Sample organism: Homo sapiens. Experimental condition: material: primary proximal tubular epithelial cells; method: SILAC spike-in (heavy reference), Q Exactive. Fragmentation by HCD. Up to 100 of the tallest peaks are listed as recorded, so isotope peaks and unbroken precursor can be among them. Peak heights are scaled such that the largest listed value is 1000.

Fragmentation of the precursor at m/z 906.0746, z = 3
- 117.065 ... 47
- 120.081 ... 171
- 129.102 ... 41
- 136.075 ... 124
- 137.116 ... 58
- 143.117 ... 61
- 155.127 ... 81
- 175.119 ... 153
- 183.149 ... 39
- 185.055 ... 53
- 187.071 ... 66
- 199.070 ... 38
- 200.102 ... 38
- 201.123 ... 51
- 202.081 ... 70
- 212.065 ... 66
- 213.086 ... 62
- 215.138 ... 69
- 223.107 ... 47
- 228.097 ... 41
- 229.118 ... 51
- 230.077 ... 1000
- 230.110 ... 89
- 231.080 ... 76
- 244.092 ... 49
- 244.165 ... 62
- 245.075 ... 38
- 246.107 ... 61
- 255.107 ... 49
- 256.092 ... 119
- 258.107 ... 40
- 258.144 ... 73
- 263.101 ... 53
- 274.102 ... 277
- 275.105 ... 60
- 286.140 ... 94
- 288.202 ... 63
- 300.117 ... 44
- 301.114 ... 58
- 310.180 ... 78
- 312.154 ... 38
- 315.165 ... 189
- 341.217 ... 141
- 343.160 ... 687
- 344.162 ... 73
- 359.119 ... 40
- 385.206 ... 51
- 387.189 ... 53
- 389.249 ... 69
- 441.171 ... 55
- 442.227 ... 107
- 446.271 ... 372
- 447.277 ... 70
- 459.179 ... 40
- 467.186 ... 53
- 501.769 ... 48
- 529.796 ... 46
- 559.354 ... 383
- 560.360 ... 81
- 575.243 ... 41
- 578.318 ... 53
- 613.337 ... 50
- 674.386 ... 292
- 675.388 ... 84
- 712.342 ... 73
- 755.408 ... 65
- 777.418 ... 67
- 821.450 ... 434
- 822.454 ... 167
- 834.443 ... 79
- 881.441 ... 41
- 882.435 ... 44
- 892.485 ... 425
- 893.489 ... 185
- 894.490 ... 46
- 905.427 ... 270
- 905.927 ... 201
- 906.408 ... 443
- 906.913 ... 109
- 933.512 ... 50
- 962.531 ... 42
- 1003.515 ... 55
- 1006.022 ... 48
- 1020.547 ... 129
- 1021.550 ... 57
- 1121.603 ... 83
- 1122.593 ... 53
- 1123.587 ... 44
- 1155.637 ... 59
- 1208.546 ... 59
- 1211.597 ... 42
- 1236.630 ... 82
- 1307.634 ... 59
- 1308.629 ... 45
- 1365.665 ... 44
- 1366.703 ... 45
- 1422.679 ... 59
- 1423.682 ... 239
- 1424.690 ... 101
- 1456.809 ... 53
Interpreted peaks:
ion	m/z
imm F	120.081
imm Y	136.075
y1	175.119
int. EG	187.071
int. QA	200.102
int. DI-CO	201.123
a2	202.081
b2-H2O	212.065
int. TL	215.138
int. DI	229.118
b2	230.077
b2 iso1	231.080
int. EGG	244.092
int. DE	245.075
int. FD	263.101
int. DIG	286.140
y2	288.202
int. EGGG	301.114
a3	315.165
b3	343.160
b3 iso1	344.162
int. NDE	359.119
int. DIGT	387.189
y3	389.249
b4	442.227
y4	446.271
y4 iso1	447.277
y9-H2O 2+	501.769
y5	559.354
y5 iso1	560.360
y6	674.386
y6 iso1	675.388
y7	821.450
y7 iso1	822.454
y8	892.485
y8 iso1	893.489
y8 iso2	894.490
y9-NH3	1003.515
y9	1020.547
y9 iso1	1021.550
y10	1121.603
y11	1236.630
y12	1365.665
Possible identities: {"DNIVSYNDEGGGEEDTQAFDIGTLR via the M+1 peak": 0.90}
Molecular formula: C113H171N31O47
Monoisotopic mass: 2714.1944 Da
Share of listed intensity explained: 59%
Backbone bonds with an ion: 15 of 24
Residues whose order the peaks leave open: D1-N2, S5-E13